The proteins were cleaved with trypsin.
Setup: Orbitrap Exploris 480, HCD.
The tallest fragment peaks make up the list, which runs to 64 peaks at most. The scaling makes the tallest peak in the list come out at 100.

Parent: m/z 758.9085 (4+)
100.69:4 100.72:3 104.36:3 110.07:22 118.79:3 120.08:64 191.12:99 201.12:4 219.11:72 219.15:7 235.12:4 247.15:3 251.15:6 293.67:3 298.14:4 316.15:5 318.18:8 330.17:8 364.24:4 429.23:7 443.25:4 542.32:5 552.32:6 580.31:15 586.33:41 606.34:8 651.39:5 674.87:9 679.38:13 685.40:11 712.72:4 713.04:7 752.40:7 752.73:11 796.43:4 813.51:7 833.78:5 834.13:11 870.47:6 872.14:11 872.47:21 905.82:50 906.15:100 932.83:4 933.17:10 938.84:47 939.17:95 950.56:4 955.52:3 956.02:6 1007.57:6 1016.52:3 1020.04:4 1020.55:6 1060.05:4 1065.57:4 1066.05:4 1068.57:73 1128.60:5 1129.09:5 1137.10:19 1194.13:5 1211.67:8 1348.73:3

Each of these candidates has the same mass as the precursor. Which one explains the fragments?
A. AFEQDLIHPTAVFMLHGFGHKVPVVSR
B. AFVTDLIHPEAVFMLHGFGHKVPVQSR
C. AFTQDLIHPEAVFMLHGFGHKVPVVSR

(B)
How many b and y ions does each candidate match? 2 for A, 22 for B and 2 for C.

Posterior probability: 0.99
Identified fragments: [(110.07, "Imm-H"), (120.08, "Imm-F"), (191.12, "a2"), (201.12, "int. VT"), (219.11, "b2"), (219.15, "int. FV-CO"), (235.12, "int. HP"), (247.15, "int. FV"), (251.15, "int. IH"), (293.67, "y5++"), (298.14, "int. PEA"), (316.15, "int. VTD"), (318.18, "b3"), (330.17, "int. TDL"), (364.24, "int. LIH"), (429.23, "int. VTDL"), (443.25, "int. TDLI"), (586.33, "y5"), (606.34, "y11++"), (674.87, "y12++"), (685.40, "y6"), (712.72, "y19+++"), (813.51, "y7"), (833.78, "y22+++"), (870.47, "y15++"), (872.14, "y23+++"), (872.47, "y23+++ M+1"), (905.82, "y24+++"), (906.15, "y24+++ M+1"), (938.84, "y25+++"), (939.17, "y25+++ M+1"), (950.56, "y8"), (955.52, "y17++"), (956.02, "y17++ M+1"), (1007.57, "y9"), (1020.04, "y18++"), (1020.55, "y18++ M+1"), (1060.05, "y19-NH3++"), (1068.57, "y19++"), (1128.60, "y20-NH3++"), (1137.10, "y20++"), (1211.67, "y11"), (1348.73, "y12")]